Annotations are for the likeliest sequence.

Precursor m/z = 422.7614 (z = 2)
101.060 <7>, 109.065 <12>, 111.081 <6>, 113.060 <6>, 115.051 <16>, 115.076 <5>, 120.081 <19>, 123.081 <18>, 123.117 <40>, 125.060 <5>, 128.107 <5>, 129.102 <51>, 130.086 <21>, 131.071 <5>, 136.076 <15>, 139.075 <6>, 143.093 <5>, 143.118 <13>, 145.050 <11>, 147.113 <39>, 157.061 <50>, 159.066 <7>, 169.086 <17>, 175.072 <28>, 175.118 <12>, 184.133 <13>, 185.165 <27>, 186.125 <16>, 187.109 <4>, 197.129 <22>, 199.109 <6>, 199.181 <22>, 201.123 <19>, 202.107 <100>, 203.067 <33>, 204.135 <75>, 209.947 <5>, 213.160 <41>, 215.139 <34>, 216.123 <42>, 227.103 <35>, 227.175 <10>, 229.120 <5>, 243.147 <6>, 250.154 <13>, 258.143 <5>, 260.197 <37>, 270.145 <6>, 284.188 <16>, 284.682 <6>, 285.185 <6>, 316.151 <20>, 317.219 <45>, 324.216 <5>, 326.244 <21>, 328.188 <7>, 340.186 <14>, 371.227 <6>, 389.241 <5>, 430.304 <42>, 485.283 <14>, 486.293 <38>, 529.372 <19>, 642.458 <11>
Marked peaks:
147.11: y1
204.14: y2
317.22: y3
430.30: y4
529.37: y5
642.46: y6
203.07: b2
316.15: b3
129.10: y1-H2O
130.09: y1-NH3
186.13: y2-H2O
187.11: y2-NH3
175.07: a2
326.24: int. LVL
328.19: int. DLV
Peptide: SDLVLLGK, 99%
Mods: none
Matched intensity: 34%
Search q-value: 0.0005
Protein match: Electron transfer flavoprotein alpha/beta-subunit N-terminal domain-containing protein (PTTT1_LOCUS5013, A0A8J9WZ71)
Taxon: Phaeodactylum tricornutum
Neutral mass: 843.508 Da
Order taken from the database: S1-D2

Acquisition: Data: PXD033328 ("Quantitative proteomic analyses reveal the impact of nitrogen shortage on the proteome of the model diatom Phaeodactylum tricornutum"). Taxon: Phaeodactylum tricornutum. Conditions of this sample: strain: Pt1 CCMP2561; material: cells; time: 7 days. The peptides come from proteins digested with trypsin. These are HCD spectra acquired on Q Exactive HF.